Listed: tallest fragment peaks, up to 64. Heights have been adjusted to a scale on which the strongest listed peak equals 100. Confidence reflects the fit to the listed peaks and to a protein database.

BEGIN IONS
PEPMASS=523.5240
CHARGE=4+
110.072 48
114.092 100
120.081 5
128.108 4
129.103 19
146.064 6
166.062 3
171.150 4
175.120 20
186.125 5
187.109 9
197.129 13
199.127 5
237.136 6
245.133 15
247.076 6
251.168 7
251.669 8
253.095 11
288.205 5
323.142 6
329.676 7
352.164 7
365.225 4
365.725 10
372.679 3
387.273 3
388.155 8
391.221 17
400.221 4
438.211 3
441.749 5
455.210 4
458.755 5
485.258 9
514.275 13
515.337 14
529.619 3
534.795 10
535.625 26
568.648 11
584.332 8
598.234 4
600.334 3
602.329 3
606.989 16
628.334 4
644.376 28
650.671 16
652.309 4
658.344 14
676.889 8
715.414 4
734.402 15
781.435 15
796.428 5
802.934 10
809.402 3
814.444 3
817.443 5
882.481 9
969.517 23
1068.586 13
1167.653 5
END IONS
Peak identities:
imm. H 110.072
a1 114.092
y1 175.120
GK internal 186.125
VS internal 187.109
VH internal 237.136
a2 245.133
MD internal 247.076
HD internal 253.095
y2 288.205
DVH internal 352.164
y3 387.273
b3 388.155
y6^2 391.221
DGKV internal 400.221
HDGK internal 438.211
y7^2 441.749
y8^2 485.258
y4 515.337
y9^2 534.795
y14^3 535.625
y15^3 568.648
y10^2 584.332
y16^3 606.989
y5 644.376
y17^3 650.671
y12^2 676.889
y13^2 734.402
y6 781.435
y14^2 802.934
y7 882.481
y8 969.517
y9 1068.586
y10 1167.653
Candidate peptides:
1. [+42.0106]-VMDVHDGKVVSTHEQVLR, 90%
Modifications: acetylation on the N-terminus
Molecular formula: C89H147N27O29S
Monoisotopic mass: 2090.0579 Da
Error: +4.3 ppm
Intensity explained: 74%
Backbone bonds with an ion: 16 of 17
Taxon: Homo sapiens
Neutral mass: 2090.067 Da
Order taken from the database: G7-K8

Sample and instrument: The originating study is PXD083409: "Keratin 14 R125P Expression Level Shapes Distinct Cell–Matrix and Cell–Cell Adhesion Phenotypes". This sample is of Homo sapiens origin. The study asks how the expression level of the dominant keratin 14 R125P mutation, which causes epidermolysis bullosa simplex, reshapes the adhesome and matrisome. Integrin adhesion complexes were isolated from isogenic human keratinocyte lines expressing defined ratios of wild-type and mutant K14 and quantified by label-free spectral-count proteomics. Protease: trypsin. Instrument | Q Exactive HF.